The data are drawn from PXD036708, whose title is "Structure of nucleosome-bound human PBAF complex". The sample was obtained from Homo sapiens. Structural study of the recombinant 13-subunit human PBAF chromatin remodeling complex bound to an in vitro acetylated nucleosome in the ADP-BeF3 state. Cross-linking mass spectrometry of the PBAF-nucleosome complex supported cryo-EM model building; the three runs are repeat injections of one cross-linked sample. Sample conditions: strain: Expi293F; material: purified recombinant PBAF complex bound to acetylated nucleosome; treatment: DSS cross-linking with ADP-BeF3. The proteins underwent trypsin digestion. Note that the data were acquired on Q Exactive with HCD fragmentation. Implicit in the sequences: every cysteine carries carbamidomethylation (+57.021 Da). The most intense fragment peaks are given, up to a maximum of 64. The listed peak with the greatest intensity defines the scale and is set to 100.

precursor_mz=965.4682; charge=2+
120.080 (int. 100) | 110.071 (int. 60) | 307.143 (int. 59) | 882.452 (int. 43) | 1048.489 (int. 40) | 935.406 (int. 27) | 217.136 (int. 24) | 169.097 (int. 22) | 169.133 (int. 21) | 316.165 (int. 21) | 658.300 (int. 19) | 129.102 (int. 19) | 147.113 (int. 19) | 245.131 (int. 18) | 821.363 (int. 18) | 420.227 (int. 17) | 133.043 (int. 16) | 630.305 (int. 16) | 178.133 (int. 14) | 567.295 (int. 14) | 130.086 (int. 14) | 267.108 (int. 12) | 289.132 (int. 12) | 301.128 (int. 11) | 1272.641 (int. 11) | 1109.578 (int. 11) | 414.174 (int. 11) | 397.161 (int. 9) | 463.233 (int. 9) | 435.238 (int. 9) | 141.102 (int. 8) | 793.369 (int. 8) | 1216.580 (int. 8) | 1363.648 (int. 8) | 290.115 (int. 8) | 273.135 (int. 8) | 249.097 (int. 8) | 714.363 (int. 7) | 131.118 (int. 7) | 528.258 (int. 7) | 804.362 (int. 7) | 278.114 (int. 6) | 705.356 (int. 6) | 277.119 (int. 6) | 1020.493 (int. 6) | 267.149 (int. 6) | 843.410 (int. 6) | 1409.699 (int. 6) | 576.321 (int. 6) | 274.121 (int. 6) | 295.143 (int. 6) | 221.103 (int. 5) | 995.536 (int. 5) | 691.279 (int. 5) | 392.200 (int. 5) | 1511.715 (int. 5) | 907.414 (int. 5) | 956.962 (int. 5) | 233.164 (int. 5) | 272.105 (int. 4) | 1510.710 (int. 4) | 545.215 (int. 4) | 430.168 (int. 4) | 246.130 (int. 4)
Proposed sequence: LMFEHYNIPAFFLCK (almost certain, 99%)
PTMs: only the fixed ones
Bonds covered: 12 of 14
Protein's organism: Homo sapiens
Termini: one end was not made by the enzyme
Marked peaks: 110.071 is Imm-H; 120.080 is Imm-F; 129.102 is y1-H2O; 130.086 is y1-NH3; 133.043 is Imm-C(cam); 141.102 is PA-CO internal; 147.113 is y1; 169.097 is PA internal; 217.136 is a2; 245.131 is b2; 249.097 is EH-H2O internal; 267.108 is EH internal; 267.149 is FF-CO internal; 273.135 is HY-CO internal; 274.121 is LC internal; 277.119 is FE internal; 278.114 is YN internal; 289.132 is y2-H2O; 290.115 is y2-NH3; 295.143 is FF internal; 301.128 is HY internal; 307.143 is y2; 316.165 is PAF internal; 392.200 is b3; 414.174 is FEH internal; 420.227 is y3; 430.168 is EHY internal; 463.233 is PAFF internal; 528.258 is HYNI internal; 545.215 is MFEH internal; 567.295 is y4; 630.305 is a5; 658.300 is b5; 705.356 is y11^2+; 714.363 is y5; 793.369 is a6; 821.363 is b6; 843.410 is y13^2+; 882.452 is y7; 907.414 is a7; 935.406 is b7; 956.962 is p-NH3^2+; 995.536 is y8; 1020.493 is a8; 1048.489 is b8; 1109.578 is y9; 1216.580 is b10; 1272.641 is y10; 1363.648 is b11; 1409.699 is y11; 1510.710 is b12; 1511.715 is b12 M+1